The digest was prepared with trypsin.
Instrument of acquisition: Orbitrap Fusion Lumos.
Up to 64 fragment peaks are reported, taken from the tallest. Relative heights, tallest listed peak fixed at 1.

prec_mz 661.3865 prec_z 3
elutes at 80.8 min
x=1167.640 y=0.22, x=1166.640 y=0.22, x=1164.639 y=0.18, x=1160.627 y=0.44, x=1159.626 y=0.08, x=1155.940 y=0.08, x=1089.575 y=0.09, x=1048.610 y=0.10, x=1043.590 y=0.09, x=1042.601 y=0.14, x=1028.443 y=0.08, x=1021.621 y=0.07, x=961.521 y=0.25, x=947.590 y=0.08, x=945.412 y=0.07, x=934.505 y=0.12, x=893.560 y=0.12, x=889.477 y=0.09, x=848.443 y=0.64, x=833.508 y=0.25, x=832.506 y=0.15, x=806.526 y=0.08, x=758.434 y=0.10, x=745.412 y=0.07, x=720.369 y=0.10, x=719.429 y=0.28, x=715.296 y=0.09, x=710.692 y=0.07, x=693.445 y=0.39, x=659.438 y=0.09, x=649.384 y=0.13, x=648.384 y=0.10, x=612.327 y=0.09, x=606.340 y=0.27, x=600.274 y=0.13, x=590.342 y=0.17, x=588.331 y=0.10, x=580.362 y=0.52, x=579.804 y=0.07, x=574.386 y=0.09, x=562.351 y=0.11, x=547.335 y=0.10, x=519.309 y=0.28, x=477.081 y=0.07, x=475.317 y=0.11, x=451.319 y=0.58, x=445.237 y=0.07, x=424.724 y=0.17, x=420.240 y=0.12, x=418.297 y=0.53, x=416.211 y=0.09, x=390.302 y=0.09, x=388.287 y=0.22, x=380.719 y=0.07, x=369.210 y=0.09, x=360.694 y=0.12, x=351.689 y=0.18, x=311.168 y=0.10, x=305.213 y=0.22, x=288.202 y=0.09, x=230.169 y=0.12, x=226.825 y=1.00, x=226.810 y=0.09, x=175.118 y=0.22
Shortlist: {"[TMTpro]-DVSNQIQSILEK[TMTpro]": 0.99}
PTMs: a TMTpro tag on the N-terminus and a TMTpro tag on K12
Elemental formula: C74[13C]14H150N18[15N]4O28
Calculated mass: 1981.1341 Da
Precursor error: +1.8 ppm
Precursor neutral mass: 1981.138 Da
Peaks accounted for:
| m/z | ion |
|---|---|
| 451.319 | y1 |
| 580.362 | y2 |
| 693.445 | y3 |
| 806.526 | y4 |
| 893.560 | y5 |
| 1021.621 | y6 |
| 420.240 | b1 |
| 519.309 | b2 |
| 606.340 | b3 |
| 848.443 | b5 |
| 961.521 | b6 |
| 1089.575 | b7 |
| 562.351 | y2-H2O |
| 588.331 | b3-H2O |
| 305.213 | cleaved tag |